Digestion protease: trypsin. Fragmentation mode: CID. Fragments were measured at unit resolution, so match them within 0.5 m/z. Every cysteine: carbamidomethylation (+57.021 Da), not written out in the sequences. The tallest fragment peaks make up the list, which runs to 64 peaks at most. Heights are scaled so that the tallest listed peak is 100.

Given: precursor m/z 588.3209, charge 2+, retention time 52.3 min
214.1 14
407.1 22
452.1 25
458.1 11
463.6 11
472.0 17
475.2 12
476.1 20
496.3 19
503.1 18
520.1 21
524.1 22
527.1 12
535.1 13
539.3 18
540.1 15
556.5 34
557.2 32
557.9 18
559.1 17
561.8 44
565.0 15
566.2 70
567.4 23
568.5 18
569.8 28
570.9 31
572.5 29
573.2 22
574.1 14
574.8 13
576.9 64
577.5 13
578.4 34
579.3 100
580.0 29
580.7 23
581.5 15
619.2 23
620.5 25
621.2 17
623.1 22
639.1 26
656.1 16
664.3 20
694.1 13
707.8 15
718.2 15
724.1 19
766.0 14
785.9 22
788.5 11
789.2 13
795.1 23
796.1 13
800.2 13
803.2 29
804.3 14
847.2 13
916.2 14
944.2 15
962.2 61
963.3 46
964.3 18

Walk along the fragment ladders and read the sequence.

A precursor at m/z 588.3209 with charge 2+ means a neutral mass of 1174.627 Da.

y series, read from the C-terminus, starting from water plus a proton (19.018):
y? 407.1: +388.1 = an open gap
y? 520.1: +113.0 = L/I
y? 619.2: +99.1 = V
y? 718.2: +99.0 = V
y? 847.2: +129.0 = E
y? 962.2: +115.0 = D
Whole peptide (MH+) minus the last y ion: 213.4 = a mass that would fit G + R, or N + V

Reading the b ions from the N-terminus, with a proton (1.007) as the start:
b2 214.1: +213.1 = a mass that would fit G + R, or N + V
b4 458.1: +244.0 = a mass that would fit D + E, or F + P, or L/I + M, or M(+15.99) + P
b6 656.1: +198.0 = a mass that would fit P + T, or V + V
b8 916.2: +260.1 = a mass that would fit E + M, or F + L/I, or L/I + M(+15.99), or P + Y
What remains between the final b ion and the whole peptide (MH+, less water)? 241.4 = a mass that would fit K/Q + L/I

b 916.2 plus y 407.1 differs from the neutral mass plus two protons by 146.7 = a mass that would fit F, or M(+15.99)

Result: <gap 213.1>DEVVL<gap 146.7><gap 241.4>, incomplete where a mass is shown. L is written for L/I.

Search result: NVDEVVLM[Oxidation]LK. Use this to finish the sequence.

213.1 Da is NV, whose residues add up to 213.111.
146.7 Da is M[Oxidation], whose residues add up to 147.035.
241.4 Da is LK, whose residues add up to 241.179.
Calculated mass 1174.627 Da; observed 1174.627 Da.

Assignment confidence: 99%
What each peak is: 214.1 = b2; 407.1 = y3; 458.1 = b4; 503.1 = y4-NH3; 520.1 = y4; 579.3 = precursor-H2O²⁺; 619.2 = y5; 639.1 = b6-NH3; 656.1 = b6; 718.2 = y6; 847.2 = y7; 916.2 = b8; 962.2 = y8; 963.3 = y8 iso1